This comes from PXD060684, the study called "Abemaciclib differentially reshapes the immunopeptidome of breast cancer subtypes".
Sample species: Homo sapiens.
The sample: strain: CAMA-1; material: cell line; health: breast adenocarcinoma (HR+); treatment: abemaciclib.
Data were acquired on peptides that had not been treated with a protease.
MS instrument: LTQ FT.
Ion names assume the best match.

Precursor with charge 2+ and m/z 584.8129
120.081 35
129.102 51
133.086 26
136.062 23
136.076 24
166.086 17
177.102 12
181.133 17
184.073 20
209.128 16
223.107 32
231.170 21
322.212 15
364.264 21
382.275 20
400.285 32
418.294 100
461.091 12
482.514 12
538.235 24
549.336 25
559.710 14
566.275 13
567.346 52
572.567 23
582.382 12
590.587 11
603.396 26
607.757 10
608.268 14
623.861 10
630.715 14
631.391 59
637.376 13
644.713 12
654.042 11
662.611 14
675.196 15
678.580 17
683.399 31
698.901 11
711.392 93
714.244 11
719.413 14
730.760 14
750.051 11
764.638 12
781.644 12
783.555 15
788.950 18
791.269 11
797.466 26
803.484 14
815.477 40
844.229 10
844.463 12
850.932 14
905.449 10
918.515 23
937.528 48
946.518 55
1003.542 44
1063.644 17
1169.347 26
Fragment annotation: 120.08 [immonium F]; 136.08 [immonium Y]; 166.09 [y1]; 223.11 [y2]; 538.24 [y5]; 603.40 [a5]; 631.39 [b5]; 797.47 [b7-H2O]; 815.48 [b7]; 946.52 [b8]; 1003.54 [b9]
What it could be: {"RVLYVPSMGF": "90%"}
Chemical formula: C55H85N13O13S | Calculated mass: 1167.6111 Da | Error: +0.2 ppm | Matched intensity: 26% | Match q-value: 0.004 | Species: Homo sapiens | Precursor neutral mass: 1167.611 Da | Residues the ladder does not order: R1-V5, P6-S7